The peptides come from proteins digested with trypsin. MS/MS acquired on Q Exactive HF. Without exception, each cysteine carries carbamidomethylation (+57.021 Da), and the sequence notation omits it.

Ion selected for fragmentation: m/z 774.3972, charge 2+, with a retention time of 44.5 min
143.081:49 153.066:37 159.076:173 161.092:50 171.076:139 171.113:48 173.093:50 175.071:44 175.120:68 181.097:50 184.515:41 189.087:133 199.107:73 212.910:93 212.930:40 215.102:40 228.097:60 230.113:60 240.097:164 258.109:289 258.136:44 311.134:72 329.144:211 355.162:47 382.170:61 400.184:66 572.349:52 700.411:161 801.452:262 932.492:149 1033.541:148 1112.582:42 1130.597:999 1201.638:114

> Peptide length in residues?
It has 16 residues.

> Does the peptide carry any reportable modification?
No modifications to list.

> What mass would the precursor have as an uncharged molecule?
1546.780 Da, obtained as 2 × (m/z − 1.00728).

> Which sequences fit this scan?
TSSAAPTMTGAQAVVR (99%)

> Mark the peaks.
175.12,y1
572.35,y5
700.41,y7
801.45,y8
932.49,y9
1033.54,y10
1130.60,y11
1201.64,y12
189.09,b2
1112.58,y11-H2O
171.08,b2-H2O
258.11,b3-H2O
329.14,b4-H2O
400.18,b5-H2O
161.09,a2
143.08,internal AA
159.08,internal SA
171.11,internal AV
175.07,internal SS
181.10,internal PT-H2O
199.11,internal PT
230.11,internal SAA

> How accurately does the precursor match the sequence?
The m/z calculates to 774.3959, so the error is +1.6 ppm.